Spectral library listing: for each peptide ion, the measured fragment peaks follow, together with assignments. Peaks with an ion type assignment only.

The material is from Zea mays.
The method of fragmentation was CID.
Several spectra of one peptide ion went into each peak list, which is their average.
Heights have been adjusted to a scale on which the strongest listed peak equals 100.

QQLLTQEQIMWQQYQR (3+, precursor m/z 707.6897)
[303.174,17] (y2)
[370.205,25] (b3)
[594.294,30] (y4)
[705.330,19] (y10^2+)
[722.348,36] (y5)
[908.427,100] (y6)
[969.485,51] (b8)
[970.474,21] (b8 isotope)
[1039.464,71] (y7)
Posterior probability: 99%

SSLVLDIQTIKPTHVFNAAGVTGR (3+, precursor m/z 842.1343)
[288.148,32] (b3)
[387.217,43] (b4)
[500.301,28] (b5)
[615.325,49] (b6)
[663.843,38] (y13^2+)
[710.394,11] (b7-H2O)
[727.886,31] (y14^2+)
[728.392,54] (y14^2+ isotope)
[745.384,26] (y8)
[746.404,37] (y21^3+)
[784.431,35] (y15^2+)
[816.956,26] (b15^2+)
[834.949,28] (y16^2+)
[835.455,37] (y16^2+ isotope)
[836.445,30] (precursor-NH3^3+)
[892.454,45] (y9)
[898.980,46] (y17^2+)
[955.523,31] (y18^2+)
[991.525,15] (y10)
[1013.034,47] (y19^2+)
[1052.584,11] (b10-H2O)
[1069.576,66] (y20^2+)
[1070.075,100] (y20^2+ isotope)
[1119.107,21] (y21^2+)
Posterior probability: 99%

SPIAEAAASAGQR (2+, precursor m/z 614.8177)
[298.169,17] (b3)
[369.209,18] (b4)
[411.217,9] (internal-PIAE)
[431.233,11] (y4)
[498.245,19] (b5)
[518.257,18] (y5)
[551.269,7] (b6-H2O)
[569.284,8] (b6)
[571.291,27] (y12^2+)
[589.297,43] (y6)
[640.321,10] (b7)
[660.332,79] (y7)
[731.367,93] (y8)
[860.410,84] (y9)
[931.447,100] (y10)
[1044.533,15] (y11)
Posterior probability: 99%

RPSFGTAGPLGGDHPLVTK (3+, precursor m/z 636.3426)
[387.693,6] (b8^2+)
[462.241,13] (y9^2+)
[545.275,12] (b5)
[557.355,23] (y5)
[567.308,14] (y11^2+)
[595.821,8] (y12^2+)
[630.337,21] (precursor-H2O^3+)
[646.319,21] (b6)
[675.821,8] (b14^2+)
[689.364,10] (a7)
[694.416,16] (y6)
[717.359,19] (b7)
[746.382,6] (a8)
[774.378,100] (b8)
[780.892,7] (b16^2+)
[781.387,9] (b16^2+ isotope)
[809.437,5] (y7)
[830.422,28] (b17^2+)
[866.459,11] (y8)
[923.482,53] (y9)
[1036.562,13] (y10)
[1213.582,6] (b13)
Posterior probability: 99%

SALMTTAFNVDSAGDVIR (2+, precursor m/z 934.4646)
[272.155,42] (b3)
[403.196,28] (b4)
[486.231,30] (b5-H2O)
[502.291,13] (y4)
[504.241,37] (b5)
[559.312,37] (y5)
[587.277,49] (b6-H2O)
[605.289,28] (b6)
[630.347,30] (y6)
[658.313,59] (b7-H2O)
[676.324,49] (b7)
[717.380,40] (y7)
[798.876,28] (y15^2+)
[805.380,24] (b8-H2O)
[823.389,37] (b8)
[832.405,100] (y8)
[855.419,21] (y16^2+)
[925.444,36] (precursor-H2O^2+)
[925.945,53] (precursor-NH3^2+)
[931.472,55] (y9)
[937.433,23] (b9)
[1036.499,27] (b10)
[1045.513,90] (y10)
[1192.580,83] (y11)
[1263.617,46] (y12)
[1364.667,30] (y13)
[1465.713,21] (y14)
Posterior probability: 99%

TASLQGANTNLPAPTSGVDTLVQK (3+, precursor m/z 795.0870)
[355.192,7] (b4-H2O)
[443.221,6] (internal-NTNL)
[483.252,9] (b5-H2O)
[501.259,18] (b5)
[563.801,7] (y11-H2O^2+)
[572.806,96] (y11^2+)
[629.316,10] (b7)
[647.845,5] (y13-H2O^2+)
[656.850,100] (y13^2+)
[703.390,14] (y6)
[713.393,12] (y14^2+)
[726.332,6] (b8-NH3)
[743.354,10] (b8)
[802.453,6] (y7)
[812.430,6] (y16-NH3^2+)
[826.394,8] (b9-H2O)
[844.403,15] (b9)
[859.474,22] (y8)
[940.435,11] (b10-H2O)
[941.425,15] (b10-NH3)
[946.506,16] (y9)
[958.446,44] (b10)
[1047.557,13] (y10)
[1054.508,17] (b11-NH3)
[1071.530,55] (b11)
[1144.608,52] (y11)
[1215.645,8] (y12)
[1239.620,15] (b13)
[1312.699,27] (y13)
Posterior probability: 99%